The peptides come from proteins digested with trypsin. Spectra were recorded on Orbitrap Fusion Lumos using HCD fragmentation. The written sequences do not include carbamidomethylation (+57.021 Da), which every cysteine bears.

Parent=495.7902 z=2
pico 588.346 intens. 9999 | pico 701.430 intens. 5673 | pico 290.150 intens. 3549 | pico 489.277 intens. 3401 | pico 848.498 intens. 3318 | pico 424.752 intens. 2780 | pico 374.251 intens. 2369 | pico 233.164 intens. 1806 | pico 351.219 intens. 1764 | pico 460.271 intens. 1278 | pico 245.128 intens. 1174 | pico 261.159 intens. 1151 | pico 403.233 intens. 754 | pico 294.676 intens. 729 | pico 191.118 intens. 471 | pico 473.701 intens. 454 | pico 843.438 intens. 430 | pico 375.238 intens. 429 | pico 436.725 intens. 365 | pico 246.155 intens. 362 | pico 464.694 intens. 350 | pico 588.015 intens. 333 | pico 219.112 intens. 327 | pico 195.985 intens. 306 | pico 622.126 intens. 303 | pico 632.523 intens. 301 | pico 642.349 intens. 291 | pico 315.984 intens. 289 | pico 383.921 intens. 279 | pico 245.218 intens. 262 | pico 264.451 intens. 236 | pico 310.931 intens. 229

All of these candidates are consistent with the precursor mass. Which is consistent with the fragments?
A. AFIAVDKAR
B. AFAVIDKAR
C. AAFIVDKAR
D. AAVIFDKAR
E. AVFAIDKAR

C; AAFIVDKAR. b and y ions matched to peaks: 8 for A, 8 for B, 12 for C, 6 for D and 4 for E.

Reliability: 99%
Assignments: {"588.346": "y5", "701.430": "y6", "290.150": "b3", "489.277": "y4", "848.498": "y7", "424.752": "y7++", "374.251": "y3", "233.164": "internal-FI-CO", "351.219": "y6++", "460.271": "y8++", "261.159": "internal-FI", "403.233": "b4", "294.676": "y5++", "191.118": "internal-AF-CO", "375.238": "a4", "246.155": "y2", "219.112": "internal-AF"}